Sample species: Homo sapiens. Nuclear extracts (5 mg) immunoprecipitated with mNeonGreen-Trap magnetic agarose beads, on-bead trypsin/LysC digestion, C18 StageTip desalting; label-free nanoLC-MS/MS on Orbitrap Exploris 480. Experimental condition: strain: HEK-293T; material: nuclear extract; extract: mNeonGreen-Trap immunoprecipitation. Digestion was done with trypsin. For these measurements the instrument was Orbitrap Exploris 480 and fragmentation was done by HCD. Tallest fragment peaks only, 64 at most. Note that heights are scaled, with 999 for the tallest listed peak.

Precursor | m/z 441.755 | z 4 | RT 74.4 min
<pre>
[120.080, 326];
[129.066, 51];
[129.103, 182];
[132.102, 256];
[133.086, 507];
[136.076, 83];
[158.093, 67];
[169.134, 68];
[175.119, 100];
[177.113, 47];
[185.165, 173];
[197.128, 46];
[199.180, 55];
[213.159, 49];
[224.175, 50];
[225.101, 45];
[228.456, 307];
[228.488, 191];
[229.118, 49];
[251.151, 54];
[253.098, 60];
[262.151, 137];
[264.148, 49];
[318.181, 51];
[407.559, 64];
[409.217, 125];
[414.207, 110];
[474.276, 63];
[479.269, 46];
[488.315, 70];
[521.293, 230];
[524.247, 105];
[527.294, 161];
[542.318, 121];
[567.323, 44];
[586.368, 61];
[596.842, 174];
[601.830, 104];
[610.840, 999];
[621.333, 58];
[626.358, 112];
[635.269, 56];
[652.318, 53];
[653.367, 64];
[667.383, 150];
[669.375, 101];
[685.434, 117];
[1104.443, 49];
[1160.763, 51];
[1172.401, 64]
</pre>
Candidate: RQELVTKIDHILDAL, 0.99
Formula: C78H134N22O24
Calculated mass: 1762.9941 Da
Explained intensity: 37%
Bonds covered: 8 of 14
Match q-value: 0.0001
Residues the ladder does not order: R1-E3, T6-D9, L12-D13
Peak annotations: 132.102: y1; 264.148: b4++; 407.559: b10+++; 414.207: b3; 521.293: b13+++; 527.294: b4; 542.318: b9++; 601.830: b10-H2O++; 610.840: b10++; 626.358: b5; 667.383: b11++